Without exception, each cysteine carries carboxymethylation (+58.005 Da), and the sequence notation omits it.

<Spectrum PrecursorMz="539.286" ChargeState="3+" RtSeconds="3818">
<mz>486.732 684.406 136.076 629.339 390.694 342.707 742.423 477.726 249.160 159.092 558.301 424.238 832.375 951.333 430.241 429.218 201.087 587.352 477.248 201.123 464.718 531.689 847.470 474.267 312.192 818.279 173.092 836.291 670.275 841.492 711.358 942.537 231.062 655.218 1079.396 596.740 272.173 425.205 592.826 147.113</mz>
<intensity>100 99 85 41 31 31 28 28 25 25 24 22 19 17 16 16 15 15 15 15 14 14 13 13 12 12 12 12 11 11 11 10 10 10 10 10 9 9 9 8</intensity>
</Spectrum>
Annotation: imm Y 136.076; a2 173.092; b2 201.087; y2 272.173; y4 430.241; y5 558.301; y11-H2O^2+ 592.826; y6 629.339; y7 742.423; y8 841.492; y9 942.537
Best candidate: AEAAAPYTVLAQSAPR
How sure: very strong
Theoretical neutral mass: 1614.8366 Da
Cleavages seen: 8 of 15
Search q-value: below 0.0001

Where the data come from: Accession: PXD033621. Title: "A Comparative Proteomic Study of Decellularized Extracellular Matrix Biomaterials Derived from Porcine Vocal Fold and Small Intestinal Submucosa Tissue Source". Organism of origin: Sus scrofa. Sample details: material: vocal fold; treatment: native (not decellularized). The digest was prepared with trypsin. These spectra were measured on Orbitrap Fusion.